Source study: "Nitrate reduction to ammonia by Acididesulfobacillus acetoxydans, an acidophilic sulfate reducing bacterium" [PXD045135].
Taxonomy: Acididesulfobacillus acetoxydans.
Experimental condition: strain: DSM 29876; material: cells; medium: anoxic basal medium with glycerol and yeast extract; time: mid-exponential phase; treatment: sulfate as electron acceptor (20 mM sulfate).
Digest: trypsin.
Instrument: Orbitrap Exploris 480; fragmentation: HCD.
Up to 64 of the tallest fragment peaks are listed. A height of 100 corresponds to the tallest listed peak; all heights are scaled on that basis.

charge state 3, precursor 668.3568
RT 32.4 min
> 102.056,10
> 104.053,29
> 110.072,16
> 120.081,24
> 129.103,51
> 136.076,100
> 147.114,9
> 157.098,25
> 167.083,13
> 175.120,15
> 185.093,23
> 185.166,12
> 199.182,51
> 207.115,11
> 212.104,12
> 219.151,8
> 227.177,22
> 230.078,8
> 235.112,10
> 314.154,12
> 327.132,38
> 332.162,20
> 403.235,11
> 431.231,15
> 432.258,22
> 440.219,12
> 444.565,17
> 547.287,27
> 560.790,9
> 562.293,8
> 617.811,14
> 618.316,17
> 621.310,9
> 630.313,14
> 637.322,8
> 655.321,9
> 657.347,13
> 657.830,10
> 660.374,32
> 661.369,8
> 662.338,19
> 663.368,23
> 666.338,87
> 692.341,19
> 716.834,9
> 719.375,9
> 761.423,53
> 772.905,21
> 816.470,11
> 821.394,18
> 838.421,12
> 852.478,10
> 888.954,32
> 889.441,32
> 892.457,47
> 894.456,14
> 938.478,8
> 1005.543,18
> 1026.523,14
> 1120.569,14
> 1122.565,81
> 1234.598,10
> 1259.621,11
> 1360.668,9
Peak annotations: 102.056 (imm. E), 104.053 (imm. M), 110.072 (imm. H), 120.081 (imm. F), 136.076 (imm. Y), 175.120 (y1), 199.182 (a2), 227.177 (b2), 621.310 (y10-H2O(2+)), 630.313 (y10(2+)), 662.338 (y5), 772.905 (y13(2+)), 838.421 (y14(2+)), 888.954 (y15(2+)), 938.478 (y7), 1122.565 (y9), 1259.621 (y10), 1360.668 (y11)
Rank 1: LLTMALTHPSYLFENPR (0.99)
Calculated monoisotopic mass: 2002.0346 Da | Precursor error: +7.0 ppm | Bond coverage: 9 of 16 | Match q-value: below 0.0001 | Species: Acididesulfobacillus acetoxydans | Observed mass: 2002.049 Da | Residues whose order the peaks leave open: A5-L6, P9-S10, Y11-L12, F13-P16